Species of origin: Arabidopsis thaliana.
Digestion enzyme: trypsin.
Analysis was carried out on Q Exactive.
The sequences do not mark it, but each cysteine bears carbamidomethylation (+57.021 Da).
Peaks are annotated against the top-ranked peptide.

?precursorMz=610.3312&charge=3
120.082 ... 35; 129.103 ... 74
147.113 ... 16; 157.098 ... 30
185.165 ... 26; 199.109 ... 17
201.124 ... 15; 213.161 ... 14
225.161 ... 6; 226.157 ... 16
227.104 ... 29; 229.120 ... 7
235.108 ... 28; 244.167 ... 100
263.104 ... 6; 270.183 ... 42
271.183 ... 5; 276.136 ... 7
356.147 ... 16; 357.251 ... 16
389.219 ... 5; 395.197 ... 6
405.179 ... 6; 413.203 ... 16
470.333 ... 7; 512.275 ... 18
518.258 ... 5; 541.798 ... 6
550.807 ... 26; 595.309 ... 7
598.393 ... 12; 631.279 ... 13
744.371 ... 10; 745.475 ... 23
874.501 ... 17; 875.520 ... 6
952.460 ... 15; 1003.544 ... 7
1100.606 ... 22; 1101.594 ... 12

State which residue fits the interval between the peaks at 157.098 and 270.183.
Delta = 113.085; match: leucine or isoleucine (L/I) (residue mass 113.084).

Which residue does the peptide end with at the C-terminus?
K = lysine.

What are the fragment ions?
y2 (244.17) | a2 (129.10) | b3 (270.18) | immonium F (120.08) | b2 (157.10) | internal PE (227.10) | internal VL-CO (185.17) | y9^2+ (550.81) | y6 (745.48) | y9 (1100.61) | internal PE-CO (199.11) | y7 (874.50) | y3 (357.25) | y1 (147.11) | y2-H2O (226.16) | internal PEE (356.15) | internal VE-CO (201.12) | internal VL (213.16) | internal PEEFQ (631.28) | y5 (598.39) | internal VE (229.12) | y8 (1003.54) | y4 (470.33) | internal FQ (276.14) | y9-H2O^2+ (541.80) | internal EFQ (405.18) | internal FQL (389.22)

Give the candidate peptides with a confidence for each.
GVLVESGSPEEFQLLPK (confidence 99%)

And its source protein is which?
Monodehydroascorbate reductase, chloroplastic/mitochondrial (MDAR5, P92947), residues 445 to 461 (other genes whose proteins hold it: 4).

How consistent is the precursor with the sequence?
theoretical_mz=610.3279; error=+5.4 ppm.

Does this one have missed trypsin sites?
Count: 0.

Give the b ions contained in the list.
b2 and b3.